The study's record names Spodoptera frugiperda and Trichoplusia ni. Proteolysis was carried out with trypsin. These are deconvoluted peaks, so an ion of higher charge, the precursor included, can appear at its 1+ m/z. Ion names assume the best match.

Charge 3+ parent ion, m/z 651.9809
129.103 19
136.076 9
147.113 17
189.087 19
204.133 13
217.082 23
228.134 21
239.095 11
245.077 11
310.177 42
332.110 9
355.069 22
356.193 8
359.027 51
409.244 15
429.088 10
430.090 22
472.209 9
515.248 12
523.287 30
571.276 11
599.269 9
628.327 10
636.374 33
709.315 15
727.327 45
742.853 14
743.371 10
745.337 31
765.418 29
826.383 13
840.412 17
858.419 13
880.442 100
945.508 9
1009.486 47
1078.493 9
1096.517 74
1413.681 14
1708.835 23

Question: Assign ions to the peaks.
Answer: y1-H2O (129.103); imm Y (136.076); y1 (147.113); int(SE-CO) (189.087); int(SE) (217.082); int(LN) (228.134); int(ED) (245.077); y2 (310.177); int(SED) (332.110); y3 (409.244); y4 (523.287); b5-H2O (599.269); y5 (636.374); b7-H2O (727.327); b7 (745.337); y6 (765.418); b8-H2O (840.412); b8 (858.419); y7 (880.442); y8 (1009.486); y9 (1096.517)

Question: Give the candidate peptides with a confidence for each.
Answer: ETKEEAGLSEDELNVYK
Match confidence: near certain, 99%
Alternative assignments: none close

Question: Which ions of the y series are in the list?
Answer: y1, y2, y3, y4, y5, y6, y7, y8 and y9.

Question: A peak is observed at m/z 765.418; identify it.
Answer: m/z 765.418 is y6: the last 6 residues (ELNVYK), charge 1+.